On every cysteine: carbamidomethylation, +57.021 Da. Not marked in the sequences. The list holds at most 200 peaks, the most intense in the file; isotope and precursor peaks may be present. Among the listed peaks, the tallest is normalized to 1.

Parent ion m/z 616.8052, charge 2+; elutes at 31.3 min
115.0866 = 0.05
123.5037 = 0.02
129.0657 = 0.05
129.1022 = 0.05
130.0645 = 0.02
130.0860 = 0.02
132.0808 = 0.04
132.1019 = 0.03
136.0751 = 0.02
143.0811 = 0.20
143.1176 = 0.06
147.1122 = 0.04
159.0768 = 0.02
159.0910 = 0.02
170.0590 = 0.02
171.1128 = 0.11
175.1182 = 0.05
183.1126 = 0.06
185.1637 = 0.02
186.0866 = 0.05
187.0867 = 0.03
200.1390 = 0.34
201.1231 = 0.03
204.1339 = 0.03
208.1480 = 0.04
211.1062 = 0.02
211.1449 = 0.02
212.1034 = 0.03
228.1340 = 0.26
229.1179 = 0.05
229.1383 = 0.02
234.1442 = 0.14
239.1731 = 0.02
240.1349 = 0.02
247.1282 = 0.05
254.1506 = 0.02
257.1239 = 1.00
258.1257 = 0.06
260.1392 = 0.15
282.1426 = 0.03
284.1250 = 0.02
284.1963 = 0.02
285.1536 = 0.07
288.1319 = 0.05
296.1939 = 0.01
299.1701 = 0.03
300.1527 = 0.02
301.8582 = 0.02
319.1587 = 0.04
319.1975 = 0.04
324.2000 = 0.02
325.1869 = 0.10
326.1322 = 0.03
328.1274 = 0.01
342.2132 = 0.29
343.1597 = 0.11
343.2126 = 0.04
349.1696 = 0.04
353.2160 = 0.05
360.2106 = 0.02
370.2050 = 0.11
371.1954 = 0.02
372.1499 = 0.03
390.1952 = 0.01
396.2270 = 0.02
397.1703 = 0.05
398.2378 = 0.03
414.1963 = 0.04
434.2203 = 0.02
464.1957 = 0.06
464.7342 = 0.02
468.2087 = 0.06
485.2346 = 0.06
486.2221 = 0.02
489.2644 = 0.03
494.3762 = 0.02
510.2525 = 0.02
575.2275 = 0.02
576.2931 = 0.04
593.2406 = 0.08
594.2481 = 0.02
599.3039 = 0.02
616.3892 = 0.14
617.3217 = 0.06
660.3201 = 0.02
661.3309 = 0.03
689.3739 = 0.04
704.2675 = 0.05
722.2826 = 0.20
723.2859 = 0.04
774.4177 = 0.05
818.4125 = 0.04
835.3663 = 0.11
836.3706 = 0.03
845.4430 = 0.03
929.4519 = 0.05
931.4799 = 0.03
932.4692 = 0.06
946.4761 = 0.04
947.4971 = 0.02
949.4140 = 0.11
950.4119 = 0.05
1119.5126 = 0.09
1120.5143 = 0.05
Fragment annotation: 722.2826 y6 | 234.1442 y2 | 949.4140 y8 | 835.3663 y7 | 171.1128 b2 | 1119.5126 y10 | 593.2406 y5 | 143.1176 a2 | 464.1957 y4 | 704.2675 y6-18 | 129.1022 y1-18 | 950.4119 y8 M+1 | 1120.5143 y10 M+1 | 723.2859 y6 M+1 | 349.1696 y3 | 147.1122 y1 | 836.3706 y7 M+1 | 398.2378 b4 | 130.0860 y1-17 | 594.2481 y5 M+1 | 575.2275 y5-18 | 284.1963 b3
Top hit: IGLNIEEDDSK
Probability: 0.99
Chemical formula: C51H85N13O22
Precursor error: +2.1 ppm
Order not fixed by the main ion series: none

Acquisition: The sample was digested using trypsin. MS/MS on Q Exactive, fragmentation by HCD.